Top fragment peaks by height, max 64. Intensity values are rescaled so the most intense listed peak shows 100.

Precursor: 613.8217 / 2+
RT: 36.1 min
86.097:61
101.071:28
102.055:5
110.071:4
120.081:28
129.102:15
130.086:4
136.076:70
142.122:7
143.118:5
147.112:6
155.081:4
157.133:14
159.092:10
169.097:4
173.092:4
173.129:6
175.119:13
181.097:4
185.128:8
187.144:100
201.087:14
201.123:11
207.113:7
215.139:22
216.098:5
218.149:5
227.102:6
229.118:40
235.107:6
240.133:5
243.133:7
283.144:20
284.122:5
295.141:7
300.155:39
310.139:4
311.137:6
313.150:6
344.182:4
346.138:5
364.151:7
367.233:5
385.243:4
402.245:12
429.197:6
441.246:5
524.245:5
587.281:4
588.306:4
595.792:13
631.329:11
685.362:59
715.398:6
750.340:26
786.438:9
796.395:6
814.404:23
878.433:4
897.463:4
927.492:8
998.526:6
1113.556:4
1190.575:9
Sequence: IDAIEPADVQR
Conf.: 99%
PTMs: none
Error: -1.2 ppm
Intensity explained: 38%
Cleavages seen: 8 of 10
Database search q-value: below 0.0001
Source protein: mitochondrial processing peptidase (PANT1444_LOCUS12372, A0A7S0ERV0)
Position in protein: 414-424
Fragment assignments: 86.097 [imm L/I]; 101.071 [imm Q]; 102.055 [imm E]; 175.119 [y1]; 201.123 [a2]; 229.118 [b2]; 284.122 [internal PAD]; 300.155 [b3]; 402.245 [y3]; 429.197 [internal DAIE]; 588.306 [y5]; 685.362 [y6]; 796.395 [y7-H2O]; 814.404 [y7]; 927.492 [y8]; 998.526 [y9]; 1113.556 [y10]

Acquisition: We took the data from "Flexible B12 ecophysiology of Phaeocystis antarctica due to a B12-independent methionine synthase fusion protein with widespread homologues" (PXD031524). In terms of species, the sample is from Phaeocystis antarctica. Digestion was done with trypsin. Instrument | Q Exactive.